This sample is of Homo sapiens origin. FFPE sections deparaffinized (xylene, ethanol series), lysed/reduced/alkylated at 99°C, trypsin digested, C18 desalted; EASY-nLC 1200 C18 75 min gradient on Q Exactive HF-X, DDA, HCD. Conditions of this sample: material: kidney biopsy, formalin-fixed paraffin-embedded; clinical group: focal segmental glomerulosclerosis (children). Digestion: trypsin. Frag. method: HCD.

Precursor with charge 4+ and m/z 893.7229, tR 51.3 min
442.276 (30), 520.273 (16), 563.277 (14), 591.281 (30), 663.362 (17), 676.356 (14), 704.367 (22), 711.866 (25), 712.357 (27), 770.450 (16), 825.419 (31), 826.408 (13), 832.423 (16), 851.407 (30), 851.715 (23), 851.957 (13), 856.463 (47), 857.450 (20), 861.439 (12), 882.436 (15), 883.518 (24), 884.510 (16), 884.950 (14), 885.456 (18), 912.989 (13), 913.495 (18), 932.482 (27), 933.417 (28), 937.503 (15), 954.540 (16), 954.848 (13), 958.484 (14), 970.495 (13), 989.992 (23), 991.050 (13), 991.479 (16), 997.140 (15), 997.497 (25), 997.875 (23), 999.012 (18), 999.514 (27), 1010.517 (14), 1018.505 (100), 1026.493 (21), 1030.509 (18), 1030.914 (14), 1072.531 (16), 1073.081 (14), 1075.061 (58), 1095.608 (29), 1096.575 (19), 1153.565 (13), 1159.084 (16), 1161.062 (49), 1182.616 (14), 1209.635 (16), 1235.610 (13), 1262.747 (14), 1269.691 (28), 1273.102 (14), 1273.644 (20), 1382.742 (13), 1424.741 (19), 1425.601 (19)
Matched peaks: 883.52 is y8; 442.28 is y8(2+); 1095.61 is y10; 1269.69 is y12; 1382.74 is y13; 991.05 is y19(2+); 1153.57 is y33(3+); 712.36 is b7; 826.41 is b8; 1010.52 is b10
Proposed sequence: IGPSEVENALM(+15.99)EHPAVVETAVISSPDPVRGEVVK
Estimated confidence: strong
Modified residues: oxidation on M11; Elemental formula: C155H255N41O53S; Precursor error: +10.8 ppm; Matched intensity: 15%; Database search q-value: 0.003; Protein: Acyl-coenzyme A synthetase ACSM2A, mitochondrial (ACSM2A, Q08AH3); Organism: Homo sapiens; Order not fixed by the main ion series: G2-E7, A9-L10, M11-A15, V16-V21, P25-D26, P27-K34